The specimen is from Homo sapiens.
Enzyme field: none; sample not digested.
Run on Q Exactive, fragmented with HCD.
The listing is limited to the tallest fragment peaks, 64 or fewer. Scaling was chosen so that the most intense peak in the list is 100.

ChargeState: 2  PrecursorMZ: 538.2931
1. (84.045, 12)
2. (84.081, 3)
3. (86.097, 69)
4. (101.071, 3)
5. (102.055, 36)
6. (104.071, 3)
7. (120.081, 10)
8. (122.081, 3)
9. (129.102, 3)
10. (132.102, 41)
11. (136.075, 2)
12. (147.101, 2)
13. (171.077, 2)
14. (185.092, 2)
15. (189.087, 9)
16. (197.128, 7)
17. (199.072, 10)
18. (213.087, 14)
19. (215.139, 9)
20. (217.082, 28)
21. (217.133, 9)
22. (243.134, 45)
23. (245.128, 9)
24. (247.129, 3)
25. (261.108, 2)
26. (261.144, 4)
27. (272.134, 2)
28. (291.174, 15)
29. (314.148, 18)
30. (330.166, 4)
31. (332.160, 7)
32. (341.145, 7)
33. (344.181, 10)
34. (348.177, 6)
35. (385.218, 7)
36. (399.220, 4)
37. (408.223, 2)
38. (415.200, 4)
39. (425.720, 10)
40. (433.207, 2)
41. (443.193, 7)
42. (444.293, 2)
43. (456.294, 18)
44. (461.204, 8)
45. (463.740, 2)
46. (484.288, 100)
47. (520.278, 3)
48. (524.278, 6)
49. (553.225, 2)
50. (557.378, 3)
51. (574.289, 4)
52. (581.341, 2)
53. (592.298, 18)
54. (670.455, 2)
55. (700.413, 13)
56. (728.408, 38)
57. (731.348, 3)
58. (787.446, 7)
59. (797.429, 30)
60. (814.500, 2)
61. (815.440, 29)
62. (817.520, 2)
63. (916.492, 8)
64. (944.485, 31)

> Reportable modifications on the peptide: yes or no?
Negative.

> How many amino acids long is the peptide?
It has 9 residues.

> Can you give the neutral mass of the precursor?
M = (m/z − 1.00728) × 2 = 1074.572 Da.

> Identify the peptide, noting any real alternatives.
RDIVPFSEL, probability 0.99

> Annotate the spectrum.
imm(E-H2O) 84.045, imm(L/I) 86.097, imm(E) 102.055, imm(F) 120.081, y1 132.102, internal SE-CO 189.087, internal VP 197.128, internal SE-H2O 199.072, internal SE 217.082, internal PF-CO 217.133, y2-H2O 243.134, internal PF 245.128, y2 261.144, b2 272.134, b5++ 291.174, internal PFS-H2O 314.148, y3-H2O 330.166, internal PFS 332.160, y3 348.177, b3 385.218, b7-H2O++ 399.220, b7++ 408.223, a4 456.294, internal PFSE 461.204, b8-H2O++ 463.740, b4 484.288, y5-H2O 574.289, b5 581.341, y5 592.298, a6 700.413, b6 728.408, a7 787.446, b7-H2O 797.429, b7 815.440, a8 916.492, b8 944.485

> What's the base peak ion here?
m/z: 484.288 | Ion: b4 | Description: the first 4 residues (RDIV), charge 1+

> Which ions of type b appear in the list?
b2, b3, b4, b5, b6, b7 and b8.

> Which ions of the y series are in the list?
y1, y2, y3 and y5.